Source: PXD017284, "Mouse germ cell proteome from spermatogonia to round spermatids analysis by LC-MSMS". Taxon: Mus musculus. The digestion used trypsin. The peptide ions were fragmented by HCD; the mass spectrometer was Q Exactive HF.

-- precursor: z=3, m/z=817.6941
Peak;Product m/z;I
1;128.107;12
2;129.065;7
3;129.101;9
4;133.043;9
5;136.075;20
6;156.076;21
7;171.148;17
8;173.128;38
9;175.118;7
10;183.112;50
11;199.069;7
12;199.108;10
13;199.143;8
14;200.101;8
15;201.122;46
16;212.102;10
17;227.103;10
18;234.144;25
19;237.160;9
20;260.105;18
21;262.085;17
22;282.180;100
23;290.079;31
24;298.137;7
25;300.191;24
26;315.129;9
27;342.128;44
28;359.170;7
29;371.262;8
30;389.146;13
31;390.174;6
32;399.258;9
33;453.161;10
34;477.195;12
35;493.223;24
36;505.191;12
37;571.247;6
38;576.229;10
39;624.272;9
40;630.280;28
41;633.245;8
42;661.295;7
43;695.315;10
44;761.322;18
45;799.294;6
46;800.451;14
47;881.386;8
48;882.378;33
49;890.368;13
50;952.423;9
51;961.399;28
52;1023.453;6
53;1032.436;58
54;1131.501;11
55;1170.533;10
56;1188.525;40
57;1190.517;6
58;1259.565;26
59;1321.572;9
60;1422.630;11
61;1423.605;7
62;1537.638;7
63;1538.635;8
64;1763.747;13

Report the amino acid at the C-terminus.
K, lysine.

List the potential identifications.
  VTVVC(+57.02)EPEDYAGVAAEMHGSDSK (99%)

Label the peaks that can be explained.
234.144 y2, 493.223 y5, 630.280 y6, 761.322 y7, 890.368 y8, 961.399 y9, 1032.436 y10, 1131.501 y11, 1188.525 y12, 1259.565 y13, 1422.630 y14, 1537.638 y15, 1763.747 y17, 882.378 y17++, 201.122 b2, 300.191 b3, 399.258 b4, 129.101 y1-H2O, 183.112 b2-H2O, 282.180 b3-H2O, 173.128 a2, 371.262 a4, 129.065 internal AG, 171.148 internal VV-CO, 199.108 internal EP-CO, 199.143 internal VV, 227.103 internal EP, 260.105 internal VC(+57.02), 262.085 internal C(+57.02)E-CO, 290.079 internal C(+57.02)E, 342.128 internal PED, 389.146 internal VC(+57.02)E, 505.191 internal PEDY, 576.229 internal PEDYA, 633.245 internal PEDYAG, 133.043 imm. C(cam), 136.075 imm. Y, 1538.635 y15 iso1